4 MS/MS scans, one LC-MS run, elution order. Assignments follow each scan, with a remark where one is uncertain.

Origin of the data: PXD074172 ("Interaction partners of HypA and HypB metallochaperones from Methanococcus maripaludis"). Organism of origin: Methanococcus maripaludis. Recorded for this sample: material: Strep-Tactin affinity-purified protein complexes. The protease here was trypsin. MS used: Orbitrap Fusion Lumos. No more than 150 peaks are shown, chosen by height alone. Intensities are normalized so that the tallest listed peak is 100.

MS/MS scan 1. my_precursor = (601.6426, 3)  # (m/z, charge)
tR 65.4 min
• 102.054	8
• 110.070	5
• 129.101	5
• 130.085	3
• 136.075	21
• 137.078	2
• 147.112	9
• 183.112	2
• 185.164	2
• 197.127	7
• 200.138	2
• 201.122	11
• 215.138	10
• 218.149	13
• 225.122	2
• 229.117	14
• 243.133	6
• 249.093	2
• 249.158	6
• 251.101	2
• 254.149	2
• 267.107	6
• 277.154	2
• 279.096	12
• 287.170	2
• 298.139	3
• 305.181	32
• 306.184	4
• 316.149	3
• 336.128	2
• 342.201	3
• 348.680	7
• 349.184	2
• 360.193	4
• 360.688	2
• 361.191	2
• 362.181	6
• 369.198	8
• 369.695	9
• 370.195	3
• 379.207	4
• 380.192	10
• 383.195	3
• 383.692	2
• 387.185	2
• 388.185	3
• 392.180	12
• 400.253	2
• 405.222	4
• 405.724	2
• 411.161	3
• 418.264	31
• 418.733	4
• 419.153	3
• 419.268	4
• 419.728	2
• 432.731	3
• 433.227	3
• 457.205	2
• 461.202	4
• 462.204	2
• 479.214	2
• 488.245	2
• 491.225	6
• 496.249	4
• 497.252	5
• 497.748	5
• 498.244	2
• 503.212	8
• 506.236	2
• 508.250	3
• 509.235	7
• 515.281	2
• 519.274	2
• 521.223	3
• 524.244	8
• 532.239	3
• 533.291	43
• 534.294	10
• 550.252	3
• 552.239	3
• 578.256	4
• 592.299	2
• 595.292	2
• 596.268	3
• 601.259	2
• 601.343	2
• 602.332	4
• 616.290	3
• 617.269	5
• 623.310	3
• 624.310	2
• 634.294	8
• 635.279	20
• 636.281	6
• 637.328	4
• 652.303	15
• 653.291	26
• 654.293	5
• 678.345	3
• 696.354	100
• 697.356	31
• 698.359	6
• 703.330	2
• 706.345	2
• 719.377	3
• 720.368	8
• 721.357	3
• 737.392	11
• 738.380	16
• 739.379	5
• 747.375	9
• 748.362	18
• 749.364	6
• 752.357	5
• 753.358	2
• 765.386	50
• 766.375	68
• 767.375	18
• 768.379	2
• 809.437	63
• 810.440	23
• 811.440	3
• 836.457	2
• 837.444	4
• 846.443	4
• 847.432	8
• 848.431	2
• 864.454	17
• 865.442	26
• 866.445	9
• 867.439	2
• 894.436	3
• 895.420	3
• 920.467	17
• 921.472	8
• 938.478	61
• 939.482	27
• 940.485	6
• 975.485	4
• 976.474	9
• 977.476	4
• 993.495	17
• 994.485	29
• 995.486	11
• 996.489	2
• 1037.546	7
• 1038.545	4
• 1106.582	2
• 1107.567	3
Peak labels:
m/z 147.112: y1
m/z 218.149: y2
m/z 305.181: y3
m/z 418.264: y4
m/z 533.291: y5
m/z 696.354: y6
m/z 348.680: y6^2
m/z 809.437: y7
m/z 405.222: y7^2
m/z 938.478: y8
m/z 1037.546: y9
m/z 519.274: y9^2
m/z 837.444: y15^2
m/z 379.207: b3
m/z 508.250: b4
m/z 652.303: b6
m/z 765.386: b7
m/z 383.195: b7^2
m/z 864.454: b8
m/z 432.731: b8^2
m/z 993.495: b9
m/z 497.252: b9^2
m/z 1106.582: b10
m/z 129.101: y1-18
m/z 130.085: y1-17
m/z 200.138: y2-18
m/z 201.122: y2-17
m/z 287.170: y3-18
m/z 400.253: y4-18
m/z 515.281: y5-18
m/z 678.345: y6-18
m/z 920.467: y8-18
m/z 225.122: b2-17
m/z 362.181: b3-17
m/z 491.225: b4-17
m/z 578.256: b5-17
m/z 634.294: b6-18
m/z 635.279: b6-17
m/z 747.375: b7-18
m/z 748.362: b7-17
m/z 846.443: b8-18
m/z 847.432: b8-17
m/z 975.485: b9-18
m/z 976.474: b9-17
m/z 488.245: b9-18^2
m/z 624.310: a6
m/z 737.392: a7
m/z 836.457: a8
m/z 215.138: internal-EL-28
m/z 229.117: internal-VE
m/z 243.133: internal-EL
m/z 249.158: internal-LY-28
m/z 251.101: internal-YD-28
m/z 267.107: internal-HE
m/z 277.154: internal-LY
m/z 279.096: internal-YD
m/z 298.139: internal-DLS-18
m/z 316.149: internal-DLS
m/z 342.201: internal-LVE
m/z 380.192: internal-LHE
m/z 387.185: internal-ESGL
m/z 392.180: internal-LYD
m/z 411.161: internal-HESG
m/z 479.214: internal-YDLS
m/z 521.223: internal-ELYD
m/z 102.054: imm. E
m/z 110.070: imm. H
m/z 136.075: imm. Y
m/z 137.078: imm. Y iso1
m/z 306.184: y3 iso1
m/z 349.184: y6^2 iso1
m/z 405.724: y7^2 iso1
m/z 419.268: y4 iso1
m/z 534.294: y5 iso1
m/z 636.281: b6-17 iso1
m/z 697.356: y6 iso1
m/z 698.359: y6 iso2
m/z 749.364: b7-17 iso1
m/z 810.440: y7 iso1
m/z 811.440: y7 iso2
m/z 848.431: b8-17 iso1
m/z 921.472: y8-18 iso1
m/z 939.482: y8 iso1
m/z 940.485: y8 iso2
m/z 977.476: b9-17 iso1
m/z 1038.545: y9 iso1
Candidate sequences:
#1 QLHESGLVELYDLSAK selected as M+1 | 60%
#2 Q(+0.98)LHESGLVELYDLSAK | 30%
A deamidated peptide is hard to tell from a heavier isotope of the unmodified one.

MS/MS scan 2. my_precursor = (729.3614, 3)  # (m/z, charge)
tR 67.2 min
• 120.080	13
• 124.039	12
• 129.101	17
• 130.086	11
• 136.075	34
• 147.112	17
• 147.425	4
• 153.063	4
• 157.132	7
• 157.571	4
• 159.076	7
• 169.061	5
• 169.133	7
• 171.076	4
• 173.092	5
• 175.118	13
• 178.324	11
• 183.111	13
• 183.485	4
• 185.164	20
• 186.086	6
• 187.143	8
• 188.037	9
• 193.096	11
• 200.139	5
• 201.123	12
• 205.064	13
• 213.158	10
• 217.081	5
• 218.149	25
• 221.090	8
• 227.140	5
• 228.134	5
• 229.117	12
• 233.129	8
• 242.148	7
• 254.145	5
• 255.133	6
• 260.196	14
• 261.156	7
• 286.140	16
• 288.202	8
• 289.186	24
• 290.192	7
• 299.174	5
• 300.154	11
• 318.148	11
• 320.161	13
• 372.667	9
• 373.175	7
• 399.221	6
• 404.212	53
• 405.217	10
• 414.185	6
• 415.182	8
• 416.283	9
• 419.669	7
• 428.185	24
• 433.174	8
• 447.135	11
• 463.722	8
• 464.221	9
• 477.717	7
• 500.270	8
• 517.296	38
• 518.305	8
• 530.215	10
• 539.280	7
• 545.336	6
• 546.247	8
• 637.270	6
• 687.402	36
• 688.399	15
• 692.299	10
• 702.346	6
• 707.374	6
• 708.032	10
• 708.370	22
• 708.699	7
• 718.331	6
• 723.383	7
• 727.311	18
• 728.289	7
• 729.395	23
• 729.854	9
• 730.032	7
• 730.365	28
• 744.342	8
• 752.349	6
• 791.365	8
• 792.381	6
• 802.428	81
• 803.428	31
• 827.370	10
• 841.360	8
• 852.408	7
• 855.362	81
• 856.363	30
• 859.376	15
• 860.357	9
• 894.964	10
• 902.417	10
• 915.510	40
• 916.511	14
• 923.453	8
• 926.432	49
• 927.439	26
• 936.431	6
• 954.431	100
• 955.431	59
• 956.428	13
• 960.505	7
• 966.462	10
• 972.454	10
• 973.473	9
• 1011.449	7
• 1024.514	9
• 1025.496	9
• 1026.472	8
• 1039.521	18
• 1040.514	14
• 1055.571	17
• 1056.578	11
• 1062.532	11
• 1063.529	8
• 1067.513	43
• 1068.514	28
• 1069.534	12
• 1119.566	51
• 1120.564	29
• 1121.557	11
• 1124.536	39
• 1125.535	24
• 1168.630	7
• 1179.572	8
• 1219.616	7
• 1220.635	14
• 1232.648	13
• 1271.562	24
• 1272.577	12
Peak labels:
m/z 147.112: y1
m/z 218.149: y2
m/z 289.186: y3
m/z 404.212: y4
m/z 517.296: y5
m/z 687.402: y7
m/z 802.428: y8
m/z 915.510: y9
m/z 1119.566: y11
m/z 1232.648: y12
m/z 855.362: b6
m/z 428.185: b6^2
m/z 954.431: b7
m/z 477.717: b7^2
m/z 1067.513: b8
m/z 1124.536: b9
m/z 1271.562: b10
m/z 129.101: y1-18
m/z 130.086: y1-17
m/z 200.139: y2-18
m/z 201.123: y2-17
m/z 500.270: y5-17
m/z 1055.571: y11-64
m/z 419.669: b6-17^2
m/z 827.370: a6
m/z 926.432: a7
m/z 1039.521: a8
m/z 708.032: prec-64^3
m/z 185.164: internal-VI-28
m/z 205.064: internal-GM(+15.99)
m/z 213.158: internal-VI
m/z 228.134: internal-QV
m/z 229.117: internal-ID
m/z 286.140: internal-IDG
m/z 300.154: internal-LN(+0.98)A
m/z 318.148: internal-IGM(+15.99)
m/z 399.221: internal-IDGI
m/z 433.174: internal-GM(+15.99)ID
m/z 136.075: imm. Y
m/z 290.192: y3 iso1
m/z 405.217: y4 iso1
m/z 518.305: y5 iso1
m/z 688.399: y7 iso1
m/z 708.370: prec-64^3 iso1
m/z 708.699: prec-64^3 iso2
m/z 803.428: y8 iso1
m/z 856.363: b6 iso1
m/z 916.511: y9 iso1
m/z 927.439: a7 iso1
m/z 955.431: b7 iso1
m/z 956.428: b7 iso2
m/z 1056.578: y11-64 iso1
m/z 1068.514: b8 iso1
m/z 1120.564: y11 iso1
m/z 1125.535: b9 iso1
m/z 1272.577: b10 iso1
Candidate sequences:
#1 YYRDEQVIGM(+15.99)IDGILN(+0.98)AAK | 99%

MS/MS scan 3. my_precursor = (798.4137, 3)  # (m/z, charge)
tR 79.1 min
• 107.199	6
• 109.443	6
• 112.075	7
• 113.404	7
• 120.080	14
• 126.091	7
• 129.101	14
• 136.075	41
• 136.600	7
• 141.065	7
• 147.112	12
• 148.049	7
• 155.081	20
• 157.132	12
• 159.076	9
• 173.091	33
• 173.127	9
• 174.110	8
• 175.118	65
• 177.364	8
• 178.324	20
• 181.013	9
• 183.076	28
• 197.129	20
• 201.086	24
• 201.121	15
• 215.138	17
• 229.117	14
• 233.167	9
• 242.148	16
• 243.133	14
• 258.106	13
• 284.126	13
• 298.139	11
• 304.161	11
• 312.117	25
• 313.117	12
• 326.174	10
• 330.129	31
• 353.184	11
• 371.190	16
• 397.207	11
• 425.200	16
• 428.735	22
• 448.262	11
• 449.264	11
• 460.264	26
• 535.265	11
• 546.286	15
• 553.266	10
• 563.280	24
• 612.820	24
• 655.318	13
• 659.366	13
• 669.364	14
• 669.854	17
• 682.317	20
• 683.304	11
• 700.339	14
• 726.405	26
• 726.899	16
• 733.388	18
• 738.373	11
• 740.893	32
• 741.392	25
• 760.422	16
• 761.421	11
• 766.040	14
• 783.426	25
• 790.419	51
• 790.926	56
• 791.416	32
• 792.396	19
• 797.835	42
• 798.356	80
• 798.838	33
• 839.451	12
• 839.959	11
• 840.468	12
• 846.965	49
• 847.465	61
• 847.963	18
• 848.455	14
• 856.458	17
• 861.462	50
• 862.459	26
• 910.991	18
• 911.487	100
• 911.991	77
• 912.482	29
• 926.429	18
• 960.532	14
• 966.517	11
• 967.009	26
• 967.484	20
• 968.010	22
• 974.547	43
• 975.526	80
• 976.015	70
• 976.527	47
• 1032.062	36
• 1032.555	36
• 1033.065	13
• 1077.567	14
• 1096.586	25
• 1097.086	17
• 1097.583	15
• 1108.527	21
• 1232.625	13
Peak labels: no assignments
Candidate sequences: not identified

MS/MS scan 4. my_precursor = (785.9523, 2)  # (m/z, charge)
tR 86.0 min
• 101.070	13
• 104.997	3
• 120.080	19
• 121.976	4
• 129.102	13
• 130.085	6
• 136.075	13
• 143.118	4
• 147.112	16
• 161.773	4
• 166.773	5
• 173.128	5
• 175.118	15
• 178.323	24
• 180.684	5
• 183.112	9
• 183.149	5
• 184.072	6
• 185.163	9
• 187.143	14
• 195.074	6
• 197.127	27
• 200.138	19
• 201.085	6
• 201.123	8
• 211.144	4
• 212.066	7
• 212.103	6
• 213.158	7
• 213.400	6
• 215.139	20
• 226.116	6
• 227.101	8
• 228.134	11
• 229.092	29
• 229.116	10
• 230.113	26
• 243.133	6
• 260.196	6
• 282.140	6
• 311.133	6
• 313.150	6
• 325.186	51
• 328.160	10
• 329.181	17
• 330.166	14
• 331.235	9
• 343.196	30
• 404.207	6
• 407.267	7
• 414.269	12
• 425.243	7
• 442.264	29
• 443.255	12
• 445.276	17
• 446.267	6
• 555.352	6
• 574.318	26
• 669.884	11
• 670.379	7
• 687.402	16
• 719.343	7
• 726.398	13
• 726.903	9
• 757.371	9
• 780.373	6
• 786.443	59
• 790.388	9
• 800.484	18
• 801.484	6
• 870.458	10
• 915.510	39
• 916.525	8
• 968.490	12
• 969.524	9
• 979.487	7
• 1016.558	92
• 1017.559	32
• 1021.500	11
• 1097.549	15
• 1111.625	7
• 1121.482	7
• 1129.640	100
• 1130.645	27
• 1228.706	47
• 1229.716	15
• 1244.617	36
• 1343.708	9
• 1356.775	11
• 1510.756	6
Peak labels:
m/z 147.112: y1
m/z 260.196: y2
m/z 331.235: y3
m/z 445.276: y4
m/z 574.318: y5
m/z 687.402: y6
m/z 800.484: y7
m/z 915.510: y8
m/z 1016.558: y9
m/z 1129.640: y10
m/z 1228.706: y11
m/z 1356.775: y12
m/z 215.139: b2
m/z 343.196: b3
m/z 442.264: b4
m/z 555.352: b5
m/z 129.102: y1-18
m/z 130.085: y1-17
m/z 1111.625: y10-18
m/z 669.884: y12-18^2
m/z 197.127: b2-18
m/z 325.186: b3-18
m/z 425.243: b4-17
m/z 187.143: a2
m/z 414.269: a4
m/z 185.163: internal-VL-28
m/z 200.138: internal-QV-28
m/z 201.123: internal-N(+0.98)L-28
m/z 212.103: internal-TQ-18
m/z 213.158: internal-VL
m/z 228.134: internal-QV
m/z 229.116: internal-N(+0.98)L
m/z 230.113: internal-TQ
m/z 243.133: internal-IE
m/z 329.181: internal-TQV
m/z 330.166: internal-LTN(+0.98)
m/z 101.070: imm. Q
m/z 801.484: y7 iso1
m/z 1017.559: y9 iso1
m/z 1130.645: y10 iso1
m/z 1229.716: y11 iso1
Candidate sequences:
#1 ITQVLTN(+0.98)LIENAIK | 99%